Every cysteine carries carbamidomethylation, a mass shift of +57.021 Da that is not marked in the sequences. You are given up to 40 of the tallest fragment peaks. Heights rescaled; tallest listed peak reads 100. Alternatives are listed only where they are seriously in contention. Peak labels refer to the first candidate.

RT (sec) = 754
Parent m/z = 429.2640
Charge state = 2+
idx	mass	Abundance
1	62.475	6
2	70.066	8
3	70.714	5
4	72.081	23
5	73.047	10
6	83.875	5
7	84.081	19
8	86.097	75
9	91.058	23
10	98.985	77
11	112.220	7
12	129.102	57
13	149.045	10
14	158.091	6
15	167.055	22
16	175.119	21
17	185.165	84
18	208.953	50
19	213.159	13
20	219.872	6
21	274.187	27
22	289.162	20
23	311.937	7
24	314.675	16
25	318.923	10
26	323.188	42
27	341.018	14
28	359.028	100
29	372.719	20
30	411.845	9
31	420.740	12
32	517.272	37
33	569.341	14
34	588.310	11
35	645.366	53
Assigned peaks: 175.119 (y1 +R) | 274.187 (y2 +V) | 517.272 (y4 +NE) | 645.366 (y5 +K) | 323.188 (y5^2+) | 372.719 (y6^2+ +V) | 213.159 (b2 +LV) | 158.091 (y1-17) | 314.675 (y5-17^2+) | 185.165 (a2) | 72.081 (V immonium) | 84.081 (K-17 immonium) | 86.097 (L/I immonium)
Peptide call: LVKNEVR
Reliability: confident, 99%
Mods: none
Chemical formula: C37H68N12O11
Calculated monoisotopic mass: 856.5131 Da
Precursor error: +0.5 ppm
Protein: Polyribonucleotide nucleotidyltransferase (pnp, A0ABM5LWP3)
Observed mass: 856.513 Da
Residues whose order the peaks leave open: N4-E5

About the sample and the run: Source species: Bacillus atrophaeus ATCC 9372. Proteins were proteolysed with trypsin. Mass spectrometer used: Q Exactive HF.